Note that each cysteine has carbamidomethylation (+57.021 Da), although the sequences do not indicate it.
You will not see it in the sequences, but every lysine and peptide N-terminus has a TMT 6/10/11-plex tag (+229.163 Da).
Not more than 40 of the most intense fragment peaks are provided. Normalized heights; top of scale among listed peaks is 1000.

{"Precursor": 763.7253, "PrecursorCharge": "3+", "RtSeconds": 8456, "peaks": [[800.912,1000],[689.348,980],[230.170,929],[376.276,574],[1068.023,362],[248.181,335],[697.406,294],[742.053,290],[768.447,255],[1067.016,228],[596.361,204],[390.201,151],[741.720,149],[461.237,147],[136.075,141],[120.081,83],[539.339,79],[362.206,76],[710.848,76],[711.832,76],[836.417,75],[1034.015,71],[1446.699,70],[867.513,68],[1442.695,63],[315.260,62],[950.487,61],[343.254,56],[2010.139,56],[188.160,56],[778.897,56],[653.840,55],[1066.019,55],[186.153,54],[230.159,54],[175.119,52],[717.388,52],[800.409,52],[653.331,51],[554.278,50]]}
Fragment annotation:
immonium F: 120.081
immonium Y: 136.075
whole tag: 230.170
a1+: 362.206
y1+: 376.276
b1+: 390.201
b2+: 461.237
y2+: 539.339
b7++: 554.278
y3+: 596.361
b4+: 689.348
y4+: 697.406
b10++: 711.832
y5+: 768.447
y12++: 800.912
b5+: 836.417
y6+: 867.513
y15++: 950.487
Sequences that fit: {"CALDFRDGEEVATGYK": "very strong"}
Formula: C94[13C]8H159N23[15N]2O32S
Calculated mass: 2288.1513 Da
Error: +1.2 ppm
Intensity explained: 69%
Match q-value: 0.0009
Protein: Arylsulfatase B (ARSB, P15848)
Protein positions: 192-207
Organism: Homo sapiens
Measured neutral mass: 2288.154 Da

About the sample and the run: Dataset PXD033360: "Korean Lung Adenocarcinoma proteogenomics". Source species: Homo sapiens. Conditions of this sample: material: lung tissue; clinical group: never-smoker lung adenocarcinoma without EGFR or ALK alteration; extract: tryptic peptides, high-pH reversed-phase fraction, global proteome; fraction: 7. Proteins were cut into peptides with trypsin. Acquisition: HCD on Q Exactive.